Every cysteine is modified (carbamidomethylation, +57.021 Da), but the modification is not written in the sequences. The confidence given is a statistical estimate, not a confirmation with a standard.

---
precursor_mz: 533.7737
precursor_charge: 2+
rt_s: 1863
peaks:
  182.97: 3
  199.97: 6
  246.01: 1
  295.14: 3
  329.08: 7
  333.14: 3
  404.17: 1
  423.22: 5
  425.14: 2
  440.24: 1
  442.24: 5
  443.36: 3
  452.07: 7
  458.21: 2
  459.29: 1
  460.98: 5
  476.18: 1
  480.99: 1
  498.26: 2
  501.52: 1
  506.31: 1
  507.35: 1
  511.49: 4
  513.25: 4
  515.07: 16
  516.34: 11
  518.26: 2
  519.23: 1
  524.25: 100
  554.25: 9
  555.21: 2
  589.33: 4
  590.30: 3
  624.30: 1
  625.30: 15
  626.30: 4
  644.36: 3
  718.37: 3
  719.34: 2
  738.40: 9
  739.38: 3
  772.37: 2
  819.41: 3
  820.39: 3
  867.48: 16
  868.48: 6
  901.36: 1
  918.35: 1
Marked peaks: 295.14 (y2 +NR[Label:13C(6)]); 423.22 (y3 +Q); 554.25 (y4 +M); 625.30 (y5 +A); 738.40 (y6 +I); 867.48 (y7 +E); 199.97 (b2 +AQ); 329.08 (b3 +E); 442.24 (b4 +I); 513.25 (b5 +A); 644.36 (b6 +M); 772.37 (b7 +Q); 182.97 (b2-NH3); 555.21 (y4 13C); 739.38 (y6 13C)
First choice: AQEIAMQNR[Label:13C(6)]
Match confidence: firm, 99%
Runners-up: none
PTMs: a heavy SILAC label on R9
Molecular formula: C36[13C]6H73N15O15S
Monoisotopic mass: 1065.5333 Da
Matched intensity: 31%
Bond coverage: 6 of 8
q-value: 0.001
Source protein: Methylcrotonoyl-CoA carboxylase beta chain, mitochondrial (MCCC2, Q9HCC0)
Protein's organism: Homo sapiens
Residues whose order the peaks leave open: A1-Q2, N8-R9

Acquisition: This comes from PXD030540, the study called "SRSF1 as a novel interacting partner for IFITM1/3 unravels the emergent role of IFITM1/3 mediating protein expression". The biological source of the sample is Homo sapiens. Experimental condition: strain: SiHa; material: cell lysate streptavidin pull-down eluate; time: 24 h after transfection; extract: streptavidin affinity purification; silac mix: SBP-IFITM1 pull-down vs SBP-empty vector pull-down. Protease for the digest: trypsin. Data were collected with CID fragmentation on LTQ Orbitrap Elite. Fragment tolerance: 0.5 m/z.